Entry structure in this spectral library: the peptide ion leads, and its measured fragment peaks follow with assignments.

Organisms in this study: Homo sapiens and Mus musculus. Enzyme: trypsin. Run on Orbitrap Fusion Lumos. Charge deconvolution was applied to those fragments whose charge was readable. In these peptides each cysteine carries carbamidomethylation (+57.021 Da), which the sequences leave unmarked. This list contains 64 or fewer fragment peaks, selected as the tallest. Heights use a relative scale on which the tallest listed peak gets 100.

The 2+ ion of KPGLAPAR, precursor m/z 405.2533
101.071 2
101.107 3 a1
110.071 9
112.086 2 imm. R-NH3
115.087 2
119.049 2
120.081 2
129.066 2
129.092 2
129.102 30
130.086 13
136.076 58
143.118 2
147.113 27
155.082 7
158.093 4 y1-NH3
169.098 2
175.119 21 y1
178.290 5
209.129 3 b2-NH3
210.025 15
212.022 12
226.156 4 b2
228.480 2
231.113 9
235.083 3
238.089 2
239.151 2
240.134 4 int APA
241.082 3
243.134 4
249.160 17
257.161 6
258.145 11
268.166 7 int PGL
275.172 3
276.167 5
294.181 3
318.638 2
326.184 8 y3-NH3
339.205 3 int PGLA
343.210 8 y3
351.128 2
354.139 3
386.205 6
387.194 10
397.223 4 y4-NH3
399.208 3
401.217 4
414.248 11 y4
440.846 6
480.774 3
481.272 4
494.254 3
515.248 6
527.332 7 y5
533.259 9
549.284 2
560.322 3
584.353 40 y6
646.342 11
681.406 100 y7
728.421 6
791.486 9
Probability correct: 99%

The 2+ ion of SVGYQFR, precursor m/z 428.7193
91.058 1
101.071 3 imm. Q
110.072 1
112.087 1 imm. R-NH3
114.092 4
120.081 2 imm. F
129.066 1
129.102 5
136.076 5 imm. Y
141.103 1
147.113 2
149.045 11
158.093 4 y1-NH3
159.113 85 a2
167.056 4
173.129 1
175.119 12 y1
186.125 1
187.090 1
187.108 10 b2
192.016 1
192.999 4
193.098 8 int GY-CO
221.093 2 int GY
225.044 3
231.114 1
244.131 2 b3
244.166 4
246.125 1
274.119 1
288.206 1
292.130 2 int YQ
305.162 6 y2-NH3
322.188 4 y2
322.915 1
324.988 3
340.924 2
341.019 27
342.999 2
349.151 5 int GYQ
359.030 60
369.226 1
390.196 2
415.211 3
416.194 2
433.222 3 y3-NH3
450.247 6 y3
482.311 1
496.220 1 int GYQF
497.322 2
541.341 1
613.310 7 y4
635.286 3
653.307 3 y5-NH3
670.331 100 y5
769.399 1 y6
779.451 5
Probability correct: 99%